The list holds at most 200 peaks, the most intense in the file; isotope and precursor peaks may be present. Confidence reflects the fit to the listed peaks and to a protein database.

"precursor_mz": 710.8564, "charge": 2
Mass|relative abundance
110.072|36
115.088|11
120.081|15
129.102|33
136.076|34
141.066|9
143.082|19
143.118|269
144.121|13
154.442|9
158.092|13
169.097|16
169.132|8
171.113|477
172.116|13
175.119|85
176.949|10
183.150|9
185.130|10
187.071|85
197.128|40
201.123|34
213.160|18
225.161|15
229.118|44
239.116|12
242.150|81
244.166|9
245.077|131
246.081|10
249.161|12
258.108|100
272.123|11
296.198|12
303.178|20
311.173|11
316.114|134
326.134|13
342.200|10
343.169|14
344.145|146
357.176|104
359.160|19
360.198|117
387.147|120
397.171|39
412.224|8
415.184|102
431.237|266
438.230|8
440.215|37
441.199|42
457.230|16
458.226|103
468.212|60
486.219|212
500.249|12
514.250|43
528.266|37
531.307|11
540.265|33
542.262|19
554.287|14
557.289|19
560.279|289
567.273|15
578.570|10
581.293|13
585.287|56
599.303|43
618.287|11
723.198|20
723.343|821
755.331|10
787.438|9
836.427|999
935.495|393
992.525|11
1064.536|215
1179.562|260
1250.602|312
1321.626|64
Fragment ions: 175.119 [y1 +R], 303.178 [y3 +GA], 360.198 [y4 +G], 431.237 [y5 +A], 560.279 [y6 +E], 723.343 [y7 +Y], 836.427 [y8 +L], 935.495 [y9 +V], 1064.536 [y10 +E], 1179.562 [y11 +D], 1250.602 [y12 +A], 171.113 [b2 +VA], 242.150 [b3 +A], 357.176 [b4 +D], 486.219 [b5 +E], 585.287 [b6 +V], 158.092 [y1-NH3], 343.169 [y4-NH3], 468.212 [b5-H2O], 567.273 [b6-H2O], 143.118 [a2], 458.226 [a5], 557.289 [a6], 115.088 [AA-CO internal], 143.082 [AA internal], 187.071 [AD internal], 201.123 [EV-CO internal], 213.160 [VL internal], 229.118 [EV internal], 245.077 [DE internal], 258.108 [AAD internal], 316.114 [ADE internal], 326.134 [DEV-H2O internal], 342.200 [EVL internal], 344.145 [DEV internal], 415.184 [ADEV internal], 457.230 [DEVL internal], 136.076 [imm. Y], 144.121 [a2 iso1], 172.116 [b2 iso1], 246.081 [DE internal iso1]
Potential peptides:
1. VAADEVLYEAGGAR (prob. 99%)
Formula: C61H97N17O22 | Theoretical neutral mass: 1419.6994 Da | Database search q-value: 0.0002 | Residues the ladder does not order: V1-A2, G12-A13

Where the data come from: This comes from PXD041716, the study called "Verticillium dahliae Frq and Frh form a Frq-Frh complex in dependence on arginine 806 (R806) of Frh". Species of origin: Verticillium dahliae JR2. Conditions of this sample: strain: JR2; material: mycelium; medium: simulated xylem medium; time: 2 days; extract: GFP pull-down eluate. Peptides were generated by digestion with trypsin. Acquisition instrument: Q Exactive HF. Where isotope peaks gave a fragment's charge, it was converted to its singly charged m/z.